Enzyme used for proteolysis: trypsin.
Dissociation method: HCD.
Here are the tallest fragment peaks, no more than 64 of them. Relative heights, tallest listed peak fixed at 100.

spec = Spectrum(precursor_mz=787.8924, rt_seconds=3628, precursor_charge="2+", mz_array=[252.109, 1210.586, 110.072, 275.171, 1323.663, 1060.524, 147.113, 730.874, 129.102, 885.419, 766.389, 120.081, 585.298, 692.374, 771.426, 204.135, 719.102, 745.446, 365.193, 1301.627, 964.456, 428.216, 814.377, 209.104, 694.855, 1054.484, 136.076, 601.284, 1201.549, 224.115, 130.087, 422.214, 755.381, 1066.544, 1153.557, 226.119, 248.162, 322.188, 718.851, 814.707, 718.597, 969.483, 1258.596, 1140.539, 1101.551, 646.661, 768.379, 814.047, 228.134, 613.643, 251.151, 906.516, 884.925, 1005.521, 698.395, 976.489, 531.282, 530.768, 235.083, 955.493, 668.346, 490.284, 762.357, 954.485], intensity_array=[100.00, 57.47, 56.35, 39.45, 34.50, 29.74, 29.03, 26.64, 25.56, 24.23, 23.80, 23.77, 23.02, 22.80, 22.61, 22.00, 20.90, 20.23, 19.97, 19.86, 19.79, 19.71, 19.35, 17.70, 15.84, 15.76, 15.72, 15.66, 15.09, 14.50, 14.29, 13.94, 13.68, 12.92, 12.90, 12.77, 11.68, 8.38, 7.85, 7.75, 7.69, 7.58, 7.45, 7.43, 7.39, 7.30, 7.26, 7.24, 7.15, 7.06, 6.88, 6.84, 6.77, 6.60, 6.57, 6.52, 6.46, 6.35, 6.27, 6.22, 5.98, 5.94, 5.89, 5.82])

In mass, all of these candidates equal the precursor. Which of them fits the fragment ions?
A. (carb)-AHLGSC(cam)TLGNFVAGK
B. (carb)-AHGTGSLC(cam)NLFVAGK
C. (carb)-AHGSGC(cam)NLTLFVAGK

Answer: A ((carb)-AHLGSC(cam)TLGNFVAGK).

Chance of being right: 99%
Explained peaks: immonium H 110.07; immonium F 120.08; y1-H2O 129.10; y1-NH3 130.09; y1 147.11; y2 204.14; a2 224.12; internal VAG 228.13; internal HL 251.15; b2 252.11; y3 275.17; b3 365.19; b4 422.21; b11^2 601.28; y7 692.37; y14^2 730.87; y9 906.52; b10 1054.48; y10 1066.54; y11 1153.56; b11 1201.55; y12 1210.59; y13 1323.66